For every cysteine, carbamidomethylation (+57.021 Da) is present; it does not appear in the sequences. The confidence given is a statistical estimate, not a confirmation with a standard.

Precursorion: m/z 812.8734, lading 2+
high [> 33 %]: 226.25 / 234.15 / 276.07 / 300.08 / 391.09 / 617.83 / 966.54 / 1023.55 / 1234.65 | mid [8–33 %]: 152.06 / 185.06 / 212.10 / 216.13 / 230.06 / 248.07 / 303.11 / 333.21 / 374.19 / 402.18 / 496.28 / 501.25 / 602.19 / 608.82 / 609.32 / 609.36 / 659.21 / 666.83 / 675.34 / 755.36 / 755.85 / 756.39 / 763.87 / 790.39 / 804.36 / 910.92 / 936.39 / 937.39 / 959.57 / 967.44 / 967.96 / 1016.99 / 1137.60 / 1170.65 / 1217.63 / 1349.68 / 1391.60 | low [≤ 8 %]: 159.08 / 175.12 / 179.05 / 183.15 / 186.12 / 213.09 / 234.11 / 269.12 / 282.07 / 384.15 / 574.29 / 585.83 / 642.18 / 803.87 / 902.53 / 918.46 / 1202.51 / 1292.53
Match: NCDPDGPLM[+15.9949]LYVSK, probability 99%
PTMs: oxidation on M9; Monoisotopic mass: 1623.7273 Da; Explained intensity: 29%; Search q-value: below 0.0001; Precursor neutral mass: 1623.732 Da; Order not fixed by the main ion series: C2-D5, P7-L8, S13-K14
Fragment annotation: 234.15: y2, 1023.55: y9, 966.54: y8, 333.21: y3, 804.36: p-NH3^2+, 496.28: y4, 755.85: y13^2+, 609.36: y5, 666.83: y12-H2O^2+, 609.32: y11-H2O^2+, 1391.60: b12, 659.21: b6, 602.19: b5, 1217.63: y11-H2O, 216.13: y2-H2O, 756.39: y6, 803.87: p-H2O^2+, 1292.53: b11, 902.53: y8-CH4SO, 642.18: b6-NH3

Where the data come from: The sample was obtained from Arabidopsis thaliana. Sample conditions: strain: Col-0; genotype: wild type; material: shoot; treatment: abscisic acid (ABA); dose: 50 µM; time: 90 min; extract: phosphopeptide enrichment (HAMMOC). Digestion enzyme: trypsin. Instrument = Q Exactive; fragmentation = HCD.